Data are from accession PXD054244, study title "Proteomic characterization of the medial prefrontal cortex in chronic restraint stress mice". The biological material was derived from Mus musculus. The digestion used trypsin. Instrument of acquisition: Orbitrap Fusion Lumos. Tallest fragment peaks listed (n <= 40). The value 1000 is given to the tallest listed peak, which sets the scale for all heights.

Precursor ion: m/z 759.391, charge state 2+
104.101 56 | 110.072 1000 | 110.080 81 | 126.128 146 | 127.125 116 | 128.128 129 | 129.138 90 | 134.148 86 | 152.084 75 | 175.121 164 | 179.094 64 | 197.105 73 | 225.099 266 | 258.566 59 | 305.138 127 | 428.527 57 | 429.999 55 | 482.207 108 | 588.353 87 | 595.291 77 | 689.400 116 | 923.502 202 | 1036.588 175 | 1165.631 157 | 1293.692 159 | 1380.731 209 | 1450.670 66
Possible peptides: {"HSQELYATATLQR": "99%"}
PTMs: none
Formula: C65H104N20O22
Share of listed intensity explained: 70%
Cleavages seen: 8 of 12
Measured neutral mass: 1516.767 Da
Stretches of unproven order: Y6-A7, A9-Q12
Explained peaks:
| m/z | ion |
|---|---|
| 175.121 | y1 |
| 588.353 | y5 |
| 689.400 | y6 |
| 923.502 | y8 |
| 1036.588 | y9 |
| 1165.631 | y10 |
| 1293.692 | y11 |
| 1380.731 | y12 |
| 225.099 | b2 |
| 482.207 | b4 |
| 595.291 | b5 |
| 197.105 | a2 |
| 110.072 | immonium H |